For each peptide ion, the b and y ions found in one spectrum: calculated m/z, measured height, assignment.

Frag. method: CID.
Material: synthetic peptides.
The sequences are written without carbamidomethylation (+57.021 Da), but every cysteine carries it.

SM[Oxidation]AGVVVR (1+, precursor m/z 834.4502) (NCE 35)
	274.187	6 (y(2))
	363.133	28 (b(4))
	373.256	16 (y(3))
	462.202	56 (b(5))
	472.324	8 (y(4))
	529.346	30 (y(5))
	561.270	50 (b(6))
	600.383	100 (y(6))
	660.339	45 (b(7))
	747.418	23 (y(7))

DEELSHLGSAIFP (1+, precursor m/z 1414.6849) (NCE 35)
	711.294	5 (b(6))
	824.378	17 (b(7))
	841.457	2 (y(8))
	881.400	5 (b(8))
	968.432	5 (b(9))
	1039.469	14 (b(10))
	1152.553	59 (b(11))
	1299.622	100 (b(12))

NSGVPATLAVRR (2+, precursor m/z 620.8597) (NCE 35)
	175.119	2 (y(1))
	202.082	36 (b(2))
	259.104	58 (b(3))
	331.220	7 (y(2))
	358.172	18 (b(4))
	430.288	4 (y(3))
	442.277	100 (y(8)++)
	491.811	9 (y(9)++)
	501.326	7 (y(4))
	520.322	24 (y(10)++)
	563.838	20 (y(11)++)
	614.410	9 (y(5))
	715.457	9 (y(6))
	786.494	4 (y(7))
	883.547	100 (y(8))
	1039.637	4 (y(10))
	1066.600	42 (b(11))

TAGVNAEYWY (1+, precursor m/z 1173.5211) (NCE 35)
	443.225	2 (b(5))
	514.262	4 (b(6))
	531.224	2 (y(3))
	643.305	16 (b(7))
	660.266	4 (y(4))
	731.304	1 (y(5))
	806.368	45 (b(8))
	845.346	10 (y(6))
	944.415	1 (y(7))
	992.447	100 (b(9))
	1001.436	10 (y(8))
	1072.473	2 (y(9))